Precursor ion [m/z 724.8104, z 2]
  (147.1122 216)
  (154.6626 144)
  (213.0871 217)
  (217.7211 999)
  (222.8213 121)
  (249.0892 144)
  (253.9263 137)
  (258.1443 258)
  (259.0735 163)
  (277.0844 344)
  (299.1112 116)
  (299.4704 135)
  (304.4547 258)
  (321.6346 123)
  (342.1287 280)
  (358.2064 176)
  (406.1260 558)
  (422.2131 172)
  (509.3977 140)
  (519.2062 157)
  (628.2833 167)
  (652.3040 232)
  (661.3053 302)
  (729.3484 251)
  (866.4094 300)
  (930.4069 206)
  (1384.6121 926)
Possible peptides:
#1 M(ox)EELHNQEM(ox)QK, 0.99
Calculated monoisotopic mass: 1447.6072 Da | Source protein: Splicing factor, proline- and glutamine-rich (SFPQ, P23246) | Position in protein: 549-559 | Measured neutral mass: 1447.606 Da
Ions assigned:
147.1122,y1
930.4069,y7
277.0844,b2
406.1260,b3
519.2062,b4
258.1443,y2-NH3
358.2064,y3-CH4SO
729.3484,y6-CH4SO
866.4094,y7-CH4SO
213.0871,b2-CH4SO
259.0735,b2-H2O
342.1287,b3-CH4SO
249.0892,a2

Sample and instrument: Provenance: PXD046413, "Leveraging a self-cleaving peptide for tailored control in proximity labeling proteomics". This sample is of Homo sapiens origin. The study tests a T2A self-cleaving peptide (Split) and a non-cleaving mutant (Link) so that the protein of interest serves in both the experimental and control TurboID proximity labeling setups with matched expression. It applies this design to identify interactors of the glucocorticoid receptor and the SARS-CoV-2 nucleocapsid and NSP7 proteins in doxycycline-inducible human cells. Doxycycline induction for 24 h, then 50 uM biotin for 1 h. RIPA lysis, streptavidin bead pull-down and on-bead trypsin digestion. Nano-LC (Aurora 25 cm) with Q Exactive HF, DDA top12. Digestion: trypsin. The mass spectrometer was Q Exactive HF. The peak lists were processed by MaxQuant, which moves fragments of known charge to their 1+ m/z.